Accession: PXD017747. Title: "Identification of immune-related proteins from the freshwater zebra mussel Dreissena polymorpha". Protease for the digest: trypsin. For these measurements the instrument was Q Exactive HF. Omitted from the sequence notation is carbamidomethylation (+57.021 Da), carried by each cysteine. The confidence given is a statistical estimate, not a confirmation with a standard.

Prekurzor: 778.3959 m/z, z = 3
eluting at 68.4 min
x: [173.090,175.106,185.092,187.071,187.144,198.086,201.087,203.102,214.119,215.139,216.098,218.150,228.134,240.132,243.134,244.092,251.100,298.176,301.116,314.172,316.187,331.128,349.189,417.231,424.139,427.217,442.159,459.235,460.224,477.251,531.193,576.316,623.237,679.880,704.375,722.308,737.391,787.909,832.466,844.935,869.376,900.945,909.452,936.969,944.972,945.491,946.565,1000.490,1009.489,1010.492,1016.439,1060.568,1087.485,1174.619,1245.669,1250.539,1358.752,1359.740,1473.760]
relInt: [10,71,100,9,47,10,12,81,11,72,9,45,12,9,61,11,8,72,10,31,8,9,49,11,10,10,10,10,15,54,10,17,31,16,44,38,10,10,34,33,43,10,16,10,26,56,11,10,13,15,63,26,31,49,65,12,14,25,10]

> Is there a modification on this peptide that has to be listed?
Negative.

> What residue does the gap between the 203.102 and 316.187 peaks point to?
Peak-to-peak difference 113.085; matches leucine or isoleucine (L/I), residue mass 113.084.

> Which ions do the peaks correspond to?
EA-CO internal 173.090, a2 175.106, b2-H2O 185.092, TL-CO internal 187.144, NT-H2O internal 198.086, EA internal 201.087, b2 203.102, TL internal 215.139, NT internal 216.098, y2 218.150, QV internal 228.134, LE internal 243.134, EN internal 244.092, b3-H2O 298.176, AND internal 301.116, LEA internal 314.172, b3 316.187, y3 349.189, b4-H2O 427.217, y4-H2O 459.235, y4-NH3 460.224, y4 477.251, y5 576.316, y12++ 679.880, y6 704.375, y13++ 737.391, y14++ 787.909, y7 832.466, y15++ 844.935, y16-NH3++ 900.945, y16++ 909.452, y17++ 944.972, y18-H2O++ 1000.490, y18++ 1009.489, y9 1060.568, y10 1174.619, y11 1245.669, y12 1358.752, y13 1473.760

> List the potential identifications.
TTLEAENTDLANDLKQVQMAK
Estimated confidence: 0.99
Runners-up: none

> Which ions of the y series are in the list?
y2, y3, y4, y5, y6, y7, y9, y10, y11, y12, y13, y14, y15, y16, y17 and y18.

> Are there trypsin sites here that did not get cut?
1, C-terminal to K15.

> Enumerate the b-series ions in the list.
b2 and b3.

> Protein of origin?
Myosin motor domain-containing protein (DPMN_026642, A0A9D4RDQ0), residues 1120 to 1140.